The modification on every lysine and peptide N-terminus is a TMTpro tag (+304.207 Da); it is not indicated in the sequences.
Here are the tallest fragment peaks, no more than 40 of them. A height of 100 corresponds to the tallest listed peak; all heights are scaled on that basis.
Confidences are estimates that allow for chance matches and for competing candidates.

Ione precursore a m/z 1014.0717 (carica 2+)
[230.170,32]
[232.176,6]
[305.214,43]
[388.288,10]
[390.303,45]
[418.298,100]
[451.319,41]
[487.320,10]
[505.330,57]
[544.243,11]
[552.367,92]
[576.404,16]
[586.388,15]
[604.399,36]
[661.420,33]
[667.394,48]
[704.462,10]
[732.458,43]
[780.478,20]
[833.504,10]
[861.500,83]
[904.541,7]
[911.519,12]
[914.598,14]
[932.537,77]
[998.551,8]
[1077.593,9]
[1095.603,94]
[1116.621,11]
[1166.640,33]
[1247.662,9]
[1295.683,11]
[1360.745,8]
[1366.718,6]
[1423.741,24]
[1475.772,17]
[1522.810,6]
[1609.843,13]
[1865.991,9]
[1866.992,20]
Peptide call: ISVGAEAPSMIDTK (0.99)
PTMs: only the fixed ones
Molecular formula: C76[13C]14H153N17[15N]4O28S
Matched intensity: 92%
Bond coverage: 13 of 13
Source protein: 5-oxoprolinase (Oplah, Q8K010)
Protein positions: 719-732
Order not fixed by the main ion series: none
Assigned peaks:
305.214,tag ion
390.303,a1
418.298,b1
451.319,y1
487.320,b2-H2O
505.330,b2
544.243,int(PSMID)
552.367,y2
576.404,a3
586.388,b3-H2O
604.399,b3
661.420,b4
667.394,y3
704.462,a5
732.458,b5
780.478,y4
833.504,a6
861.500,b6
904.541,a7
911.519,y5
932.537,b7
998.551,y6
1077.593,y7-H2O
1095.603,y7
1116.621,b9
1166.640,y8
1247.662,b10
1295.683,y9
1360.745,b11
1366.718,y10
1423.741,y11
1475.772,b12
1522.810,y12
1609.843,y13

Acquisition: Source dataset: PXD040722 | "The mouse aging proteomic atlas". Origin (species): Mus musculus. Sample conditions: strain: C57BL/6J; genotype: wild type; mixed in run: ages 6, 15, 24 and 30 months. Proteins were proteolysed with trypsin. Recorded on Orbitrap Fusion Lumos.